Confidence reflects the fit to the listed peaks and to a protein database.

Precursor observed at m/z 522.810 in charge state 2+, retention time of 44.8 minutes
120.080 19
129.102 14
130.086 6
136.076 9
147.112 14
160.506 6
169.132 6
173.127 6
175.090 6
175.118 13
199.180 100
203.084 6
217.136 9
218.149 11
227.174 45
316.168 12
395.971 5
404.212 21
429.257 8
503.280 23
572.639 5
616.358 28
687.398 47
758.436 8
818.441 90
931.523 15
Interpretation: LLMALVGEAK, confident
PTMs: none | Elemental formula: C47H85N11O13S | Calculated mass: 1043.6049 Da | Bond coverage: 8 of 9 | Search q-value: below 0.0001 | Species: Caenorhabditis elegans | Residues whose order the peaks leave open: G7-E8
Ions assigned:
y1 +K	147.112
y2 +A	218.149
y4 +GE	404.212
y5 +V	503.280
y6 +L	616.358
y7 +A	687.398
y8 +M	818.441
y9 +L	931.523
b2 +LL	227.174
y1-18	129.102
y1-17	130.086
a2	199.180
MA-28 internal	175.090
MA internal	203.084
LMA internal	316.168

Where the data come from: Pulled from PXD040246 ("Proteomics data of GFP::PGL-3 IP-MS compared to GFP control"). The sample analysed here came from Caenorhabditis elegans. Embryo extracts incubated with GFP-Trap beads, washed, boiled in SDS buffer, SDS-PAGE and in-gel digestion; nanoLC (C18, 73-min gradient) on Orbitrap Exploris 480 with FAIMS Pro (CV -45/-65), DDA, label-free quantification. Recorded for this sample: material: embryos; treatment: heat stress (26 °C); extract: GFP-Trap immunoprecipitation. The digestion used trypsin. The instrument in this experiment was Orbitrap Exploris 480; ions were fragmented by HCD.